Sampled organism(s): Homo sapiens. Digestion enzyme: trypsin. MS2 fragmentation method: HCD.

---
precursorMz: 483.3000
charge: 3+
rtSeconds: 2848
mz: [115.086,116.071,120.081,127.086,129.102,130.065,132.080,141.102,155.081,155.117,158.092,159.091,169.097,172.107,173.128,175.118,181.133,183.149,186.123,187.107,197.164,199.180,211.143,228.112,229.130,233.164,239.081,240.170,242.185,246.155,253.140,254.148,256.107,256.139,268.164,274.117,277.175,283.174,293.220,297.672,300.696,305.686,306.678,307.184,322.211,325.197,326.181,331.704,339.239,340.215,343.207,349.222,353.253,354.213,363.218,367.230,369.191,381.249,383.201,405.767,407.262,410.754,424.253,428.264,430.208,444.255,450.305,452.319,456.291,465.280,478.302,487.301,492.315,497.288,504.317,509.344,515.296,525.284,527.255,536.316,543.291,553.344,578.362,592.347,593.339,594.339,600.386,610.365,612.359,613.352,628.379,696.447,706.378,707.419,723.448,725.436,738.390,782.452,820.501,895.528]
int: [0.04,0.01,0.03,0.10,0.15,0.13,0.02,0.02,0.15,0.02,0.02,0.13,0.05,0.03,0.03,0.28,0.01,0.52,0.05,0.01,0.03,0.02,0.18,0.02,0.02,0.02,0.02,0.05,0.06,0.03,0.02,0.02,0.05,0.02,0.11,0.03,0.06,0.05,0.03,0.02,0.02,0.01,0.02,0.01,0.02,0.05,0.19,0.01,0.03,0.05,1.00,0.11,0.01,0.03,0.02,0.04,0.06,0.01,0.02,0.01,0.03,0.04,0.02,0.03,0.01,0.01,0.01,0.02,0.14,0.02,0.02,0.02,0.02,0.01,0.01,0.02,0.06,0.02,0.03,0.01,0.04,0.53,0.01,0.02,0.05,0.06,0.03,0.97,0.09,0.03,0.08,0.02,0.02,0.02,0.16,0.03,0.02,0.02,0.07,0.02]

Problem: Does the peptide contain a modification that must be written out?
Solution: None to report.

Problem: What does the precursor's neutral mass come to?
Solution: 1446.878 Da [(m/z − 1.00728) × 3].

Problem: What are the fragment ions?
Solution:
y1 +R 175.118
y2 +A 246.155
y3 +P 343.207
y3++ 172.107
y4 +I 456.291
y5 +P 553.344
y5++ 277.175
y6 +G 610.365
y6++ 305.686
y7 +L 723.448
y8 +P 820.501
y8++ 410.754
b2 +LK 242.185
b3 +W 428.264
b4 +S 515.296
b5 +I 628.379
b6 +P 725.436
b6++ 363.218
b8 +LG 895.528
y1-NH3 158.092
y2-NH3 229.130
y3-H2O 325.197
y3-NH3 326.181
y5-NH3 536.316
y6-NH3 593.339
b4-H2O 497.288
b6-H2O 707.419
b6-H2O++ 354.213
a4 487.301
a5 600.386
internal GP-CO 127.086
internal PA-CO 141.102
internal GP 155.081
internal PA 169.097
internal IP-CO 183.149
internal IP 211.143
internal WS-H2O 256.107
internal PLG 268.164
internal WS 274.117
internal IPLG 381.249
internal PLGPI 478.302
imm. W 159.091

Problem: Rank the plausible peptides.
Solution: LKWSIPLGPIPAR
Confidence: fairly confident

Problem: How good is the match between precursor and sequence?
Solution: Theoretical m/z = 483.2976, thus error = +4.9 ppm.

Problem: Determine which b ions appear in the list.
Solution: b2, b3, b4, b5, b6 and b8.